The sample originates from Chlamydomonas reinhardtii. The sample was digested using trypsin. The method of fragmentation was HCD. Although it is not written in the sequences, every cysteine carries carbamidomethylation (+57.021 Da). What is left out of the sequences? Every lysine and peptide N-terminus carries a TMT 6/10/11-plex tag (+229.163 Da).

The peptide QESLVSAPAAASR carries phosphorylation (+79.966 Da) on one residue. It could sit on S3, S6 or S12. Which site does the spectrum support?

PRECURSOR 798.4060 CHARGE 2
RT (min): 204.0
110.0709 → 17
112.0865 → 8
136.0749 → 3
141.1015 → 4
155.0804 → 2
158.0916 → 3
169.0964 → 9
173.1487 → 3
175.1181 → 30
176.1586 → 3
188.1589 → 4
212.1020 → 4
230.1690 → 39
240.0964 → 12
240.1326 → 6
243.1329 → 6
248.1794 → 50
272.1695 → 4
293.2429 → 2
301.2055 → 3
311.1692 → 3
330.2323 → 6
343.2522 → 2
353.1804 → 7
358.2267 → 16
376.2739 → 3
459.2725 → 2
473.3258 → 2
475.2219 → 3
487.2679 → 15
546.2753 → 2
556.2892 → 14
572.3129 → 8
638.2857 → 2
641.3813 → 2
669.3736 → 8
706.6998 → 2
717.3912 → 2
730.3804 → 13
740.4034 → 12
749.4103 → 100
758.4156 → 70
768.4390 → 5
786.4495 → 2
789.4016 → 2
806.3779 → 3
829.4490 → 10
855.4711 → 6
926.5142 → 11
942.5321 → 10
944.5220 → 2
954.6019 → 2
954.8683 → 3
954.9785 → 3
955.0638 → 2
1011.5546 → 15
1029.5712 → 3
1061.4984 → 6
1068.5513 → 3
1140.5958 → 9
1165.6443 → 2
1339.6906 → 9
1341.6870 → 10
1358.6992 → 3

The modification is assigned to S3: QES[+79.9663]LVSAPAAASR. The ions y8 at 730.3804, y9 at 829.4490 and y10 at 942.5321 fit S3 and not S6. ion(s): y8 at 730.3804, y9 at 829.4490 and y10 at 942.5321 | fits: S3 | does not fit: S12.

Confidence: high, 99%
Matched peaks: 112.0865 is imm(R-NH3), 141.1015 is internal AP-CO, 158.0916 is y1-NH3, 169.0964 is internal AP, 175.1181 is y1, 230.1690 is tag ion, 240.1326 is internal APA, 311.1692 is internal APAA, 330.2323 is a1, 358.2267 is b1, 459.2725 is a2, 487.2679 is b2, 556.2892 is b3-H3PO4, 572.3129 is y6, 669.3736 is b4-H3PO4, 730.3804 is y8, 749.4103 is parent-H3PO4 2+, 768.4390 is b5-H3PO4, 789.4016 is parent-H2O 2+, 829.4490 is y9, 855.4711 is b6-H3PO4, 926.5142 is b7-H3PO4, 942.5321 is y10, 1011.5546 is y11-H3PO4, 1140.5958 is y12-H3PO4, 1165.6443 is b10-H3PO4